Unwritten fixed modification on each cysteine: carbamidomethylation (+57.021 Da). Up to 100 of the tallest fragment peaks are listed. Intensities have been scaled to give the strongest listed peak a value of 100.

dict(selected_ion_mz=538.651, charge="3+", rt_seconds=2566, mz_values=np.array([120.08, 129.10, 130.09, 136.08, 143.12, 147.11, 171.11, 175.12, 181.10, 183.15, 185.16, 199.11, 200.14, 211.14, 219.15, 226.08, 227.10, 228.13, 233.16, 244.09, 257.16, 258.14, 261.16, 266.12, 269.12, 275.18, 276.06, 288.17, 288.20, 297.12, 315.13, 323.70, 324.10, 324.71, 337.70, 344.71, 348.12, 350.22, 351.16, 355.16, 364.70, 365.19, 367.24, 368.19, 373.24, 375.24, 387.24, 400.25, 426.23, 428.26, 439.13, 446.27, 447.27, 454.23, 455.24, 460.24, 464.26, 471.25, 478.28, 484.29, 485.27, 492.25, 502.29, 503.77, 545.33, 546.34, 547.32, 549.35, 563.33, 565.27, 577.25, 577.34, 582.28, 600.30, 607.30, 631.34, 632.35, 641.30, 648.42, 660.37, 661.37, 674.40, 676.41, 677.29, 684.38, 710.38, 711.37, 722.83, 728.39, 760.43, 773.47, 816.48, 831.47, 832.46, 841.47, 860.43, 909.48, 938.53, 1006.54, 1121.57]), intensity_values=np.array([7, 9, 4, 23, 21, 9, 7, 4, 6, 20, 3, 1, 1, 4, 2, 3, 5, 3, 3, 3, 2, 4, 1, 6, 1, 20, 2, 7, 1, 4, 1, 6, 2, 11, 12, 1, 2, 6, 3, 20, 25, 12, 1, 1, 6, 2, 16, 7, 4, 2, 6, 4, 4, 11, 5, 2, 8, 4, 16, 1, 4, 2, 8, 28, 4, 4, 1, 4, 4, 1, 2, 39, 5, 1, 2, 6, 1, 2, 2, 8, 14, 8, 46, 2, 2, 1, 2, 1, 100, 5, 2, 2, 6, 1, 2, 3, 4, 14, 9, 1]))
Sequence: IVHQVVPIPEQVQK (prob. 99%)
Modified residues: none | Calculated mass: 1612.9301 Da | Intensity explained: 57% | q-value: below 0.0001 | Stretches of unproven order: I1-H3, Q11-Q13
Ion assignments: 728.39 [y6], 676.41 [b6], 577.34 [b5], 364.70 [y6(2+)], 355.16 [PEQ internal], 183.15 [PI-CO internal], 478.28 [b4], 387.24 [b7(2+)], 938.53 [y8], 365.19 [VHQ internal], 454.23 [PEQV internal], 147.11 [y1], 129.10 [y1-H2O], 464.26 [VHQV internal], 502.29 [y4], 350.22 [b3], 631.34 [y5], 266.12 [HQ internal], 227.10 [PE internal], 582.28 [PEQVQ internal], 130.09 [y1-NH3], 211.14 [PI internal], 485.27 [y4-NH3], 258.14 [y2-NH3], 549.35 [a5], 228.13 [QV internal], 185.16 [a2], 773.47 [b7], 257.16 [y2-H2O], 648.42 [a6], 711.37 [y6-NH3], 841.47 [y7], 710.38 [y6-H2O], 200.14 [QV-CO internal], 199.11 [PE-CO internal], 484.29 [y4-H2O]
Likely interfering peptide: AVYCDPPQHFPGVK (3+, m/z 538.93): 171.11 [b2], 400.25 [y4], 547.32 [y5], 684.38 [y6], 1006.54 [y9], 1121.57 [y10]

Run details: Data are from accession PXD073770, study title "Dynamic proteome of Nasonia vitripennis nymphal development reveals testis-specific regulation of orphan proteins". The sample was taken from Nasonia vitripennis. Digestion enzyme: trypsin. The peptides were measured on Q Exactive HF.